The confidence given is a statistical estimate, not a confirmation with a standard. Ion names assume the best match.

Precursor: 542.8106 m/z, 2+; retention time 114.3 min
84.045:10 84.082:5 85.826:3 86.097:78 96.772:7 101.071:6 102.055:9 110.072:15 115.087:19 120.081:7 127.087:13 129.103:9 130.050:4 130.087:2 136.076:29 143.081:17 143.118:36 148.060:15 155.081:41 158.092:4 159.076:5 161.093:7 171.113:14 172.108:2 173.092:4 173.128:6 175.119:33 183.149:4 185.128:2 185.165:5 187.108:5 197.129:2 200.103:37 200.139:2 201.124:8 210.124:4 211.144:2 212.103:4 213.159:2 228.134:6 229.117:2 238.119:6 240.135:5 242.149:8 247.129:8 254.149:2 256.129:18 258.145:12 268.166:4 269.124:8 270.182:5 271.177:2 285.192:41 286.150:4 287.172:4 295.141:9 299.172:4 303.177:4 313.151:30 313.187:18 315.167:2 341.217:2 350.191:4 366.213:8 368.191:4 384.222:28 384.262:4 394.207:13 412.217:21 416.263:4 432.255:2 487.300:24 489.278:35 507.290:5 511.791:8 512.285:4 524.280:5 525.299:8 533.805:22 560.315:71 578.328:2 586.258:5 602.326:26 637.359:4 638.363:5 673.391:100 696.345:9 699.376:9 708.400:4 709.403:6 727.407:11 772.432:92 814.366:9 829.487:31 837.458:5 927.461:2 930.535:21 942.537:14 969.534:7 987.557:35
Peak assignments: 175.119 y1 +R, 432.255 y4 +GSI, 489.278 y5 +G, 560.315 y6 +A, 829.487 y9 +GVI, 930.535 y10 +T, 987.557 y11 +G, 155.081 b2 +PG, 256.129 b3 +T, 313.151 b4 +G, 412.217 b5 +V, 525.299 b6 +I, 158.092 y1-NH3, 271.177 y2-NH3, 238.119 b3-H2O, 295.141 b4-H2O, 394.207 b5-H2O, 507.290 b6-H2O, 578.328 b7-H2O, 127.087 a2, 228.134 a3, 384.222 a5, 533.805 parent-H2O++, 159.076 GT internal, 173.128 SI-CO internal, 185.128 IA internal, 185.165 VI-CO internal, 201.124 SI internal, 213.159 VI internal, 240.135 TGV-H2O internal, 242.149 IAG internal, 258.145 TGV internal, 270.182 GVI internal, 299.172 IAGG internal, 315.167 GTGV internal, 341.217 GVIA internal, 86.097 immonium L/I
Suggested sequence: PGTGVIAGGSIR
Certainty: near certain
Modified residues: none; Calculated monoisotopic mass: 1083.6037 Da; Mass error: +2.8 ppm; Cleavages seen: 9 of 11; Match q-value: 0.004; Neutral mass: 1083.607 Da; Order not shown by the fragments: G9-I11

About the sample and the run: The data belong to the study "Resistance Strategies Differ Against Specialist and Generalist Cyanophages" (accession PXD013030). The proteins were cleaved with trypsin. The instrument was Q Exactive, and the fragmentation method was HCD.